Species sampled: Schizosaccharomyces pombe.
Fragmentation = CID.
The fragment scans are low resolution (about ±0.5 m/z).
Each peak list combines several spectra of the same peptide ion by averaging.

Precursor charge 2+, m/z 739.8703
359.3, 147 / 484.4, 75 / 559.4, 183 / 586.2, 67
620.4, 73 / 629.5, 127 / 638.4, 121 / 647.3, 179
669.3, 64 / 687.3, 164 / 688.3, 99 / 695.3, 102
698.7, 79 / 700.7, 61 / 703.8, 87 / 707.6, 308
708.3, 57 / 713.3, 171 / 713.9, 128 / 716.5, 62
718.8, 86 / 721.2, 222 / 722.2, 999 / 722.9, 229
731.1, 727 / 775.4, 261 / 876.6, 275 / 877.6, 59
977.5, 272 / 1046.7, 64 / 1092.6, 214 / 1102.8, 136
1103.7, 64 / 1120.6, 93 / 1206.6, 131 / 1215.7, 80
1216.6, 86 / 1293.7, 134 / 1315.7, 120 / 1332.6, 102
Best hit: ANSNDTTSESIIVK
Estimated probability: 99%
PTMs: none; Monoisotopic mass: 1477.7260 Da; Explained intensity: 51%; Protein match: pH-response regulator protein palA/rim20 (rim20, Q09807); Protein positions: 183-196; Organism: Schizosaccharomyces pombe
Fragment annotation:
359.3, 147 <y3> / 484.4, 75 <?> / 559.4, 183 <y5> / 586.2, 67 <b6-NH3>
620.4, 73 <?> / 629.5, 127 <?> / 638.4, 121 <y12-H2O^2> / 647.3, 179 <y12^2>
669.3, 64 <?> / 687.3, 164 <b7-NH3> / 688.3, 99 <?> / 695.3, 102 <?>
698.7, 79 <?> / 700.7, 61 <?> / 703.8, 87 <?> / 707.6, 308 <?>
708.3, 57 <?> / 713.3, 171 <?> / 713.9, 128 <?> / 716.5, 62 <?>
718.8, 86 <?> / 721.2, 222 <?> / 722.2, 999 <?> / 722.9, 229 <?>
731.1, 727 <prec-H2O^2> / 775.4, 261 <y7> / 876.6, 275 <y8> / 877.6, 59 <y8 isotope>
977.5, 272 <y9> / 1046.7, 64 <?> / 1092.6, 214 <y10> / 1102.8, 136 <?>
1103.7, 64 <?> / 1120.6, 93 <b11> / 1206.6, 131 <y11> / 1215.7, 80 <b12-H2O>
1216.6, 86 <b12-NH3> / 1293.7, 134 <y12> / 1315.7, 120 <b13-NH3> / 1332.6, 102 <b13>